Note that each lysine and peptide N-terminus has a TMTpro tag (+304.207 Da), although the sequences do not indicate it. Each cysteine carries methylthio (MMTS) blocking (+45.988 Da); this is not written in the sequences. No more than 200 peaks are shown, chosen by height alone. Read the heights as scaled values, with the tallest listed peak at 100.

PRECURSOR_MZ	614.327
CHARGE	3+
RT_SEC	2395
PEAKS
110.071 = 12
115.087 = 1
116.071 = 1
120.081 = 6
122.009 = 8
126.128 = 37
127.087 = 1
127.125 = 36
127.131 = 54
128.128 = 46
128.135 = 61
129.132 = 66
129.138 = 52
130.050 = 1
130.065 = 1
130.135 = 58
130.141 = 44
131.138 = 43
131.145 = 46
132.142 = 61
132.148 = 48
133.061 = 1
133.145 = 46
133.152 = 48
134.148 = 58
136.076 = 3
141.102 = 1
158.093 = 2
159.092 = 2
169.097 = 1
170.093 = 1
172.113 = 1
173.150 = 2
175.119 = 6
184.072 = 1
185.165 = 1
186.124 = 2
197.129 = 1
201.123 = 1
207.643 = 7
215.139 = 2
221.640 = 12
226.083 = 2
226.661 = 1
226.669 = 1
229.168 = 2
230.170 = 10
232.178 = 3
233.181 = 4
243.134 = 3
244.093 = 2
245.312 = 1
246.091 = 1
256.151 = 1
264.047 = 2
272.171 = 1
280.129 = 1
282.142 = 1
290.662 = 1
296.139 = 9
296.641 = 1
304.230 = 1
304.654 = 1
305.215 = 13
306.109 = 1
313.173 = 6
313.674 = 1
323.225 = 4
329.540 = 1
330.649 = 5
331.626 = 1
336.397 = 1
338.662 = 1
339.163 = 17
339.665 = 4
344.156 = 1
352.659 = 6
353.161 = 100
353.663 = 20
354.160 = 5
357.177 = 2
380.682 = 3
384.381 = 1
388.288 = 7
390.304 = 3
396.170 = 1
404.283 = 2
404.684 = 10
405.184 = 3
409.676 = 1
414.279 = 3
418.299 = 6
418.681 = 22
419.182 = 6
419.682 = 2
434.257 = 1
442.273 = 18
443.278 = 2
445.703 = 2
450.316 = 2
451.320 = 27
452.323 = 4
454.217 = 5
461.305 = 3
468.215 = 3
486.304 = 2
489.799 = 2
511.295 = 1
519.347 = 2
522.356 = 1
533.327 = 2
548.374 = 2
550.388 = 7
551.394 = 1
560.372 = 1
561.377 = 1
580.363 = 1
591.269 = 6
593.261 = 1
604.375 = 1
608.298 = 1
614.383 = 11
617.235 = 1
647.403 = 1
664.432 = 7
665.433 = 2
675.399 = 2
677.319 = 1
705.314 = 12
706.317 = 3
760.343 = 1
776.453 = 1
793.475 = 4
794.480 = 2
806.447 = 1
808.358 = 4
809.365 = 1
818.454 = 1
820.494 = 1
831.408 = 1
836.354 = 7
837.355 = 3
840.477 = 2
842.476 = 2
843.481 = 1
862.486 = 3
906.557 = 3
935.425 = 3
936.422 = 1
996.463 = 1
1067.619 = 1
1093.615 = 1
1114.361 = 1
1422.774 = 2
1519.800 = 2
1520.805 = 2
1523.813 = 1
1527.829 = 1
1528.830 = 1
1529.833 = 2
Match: HCNMVLENVK (prob. 99%)
Formula: C66[13C]14H135N17[15N]4O21S3 | Explained intensity: 82% | Cleavages seen: 9 of 9 | Taxon: Homo sapiens | Residues the ladder does not order: none
Annotated peaks:
Imm-H: 110.071
reporter ion: 126.128
reporter ion: 127.125
reporter ion: 127.131
reporter ion: 128.128
reporter ion: 128.135
reporter ion: 129.132
reporter ion: 129.138
reporter ion: 130.135
reporter ion: 130.141
reporter ion: 131.138
reporter ion: 131.145
reporter ion: 132.142
reporter ion: 132.148
reporter ion: 133.145
reporter ion: 133.152
reporter ion: 134.148
internal-LE-CO: 215.139
b1(2+): 221.640
internal-EN-H2O: 226.083
internal-LE: 243.134
internal-EN: 244.093
internal-NM: 246.091
internal-CN: 264.047
b2(2+): 296.139
b2(2+) 13C: 296.641
tag ion: 305.215
b3-H2O(2+): 344.156
b3(2+): 353.161
b3(2+) 13C: 353.663
internal-LEN: 357.177
b4-H2O(2+): 409.676
a1: 414.279
b4(2+): 418.681
b4(2+) 13C: 419.182
b4(2+) 13C2: 419.682
b1: 442.273
b1 13C: 443.278
y1: 451.320
y1 13C: 452.323
b5(2+): 468.215
y2: 550.388
y2 13C: 551.394
b2: 591.269
y3-NH3: 647.403
y3: 664.432
y3 13C: 665.433
a3: 677.319
b3: 705.314
b3 13C: 706.317
y4-NH3: 776.453
y4: 793.475
y4 13C: 794.480
a4: 808.358
a4 13C: 809.365
b4: 836.354
b4 13C: 837.355
y5: 906.557
b5: 935.425
b5 13C: 936.422

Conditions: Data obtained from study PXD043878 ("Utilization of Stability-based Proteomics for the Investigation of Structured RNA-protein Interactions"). Organism of origin: Homo sapiens. Experimental condition: strain: LNCaP; material: nuclear lysate. Digestion protease: trypsin. Data were collected with HCD fragmentation on Orbitrap Exploris 480.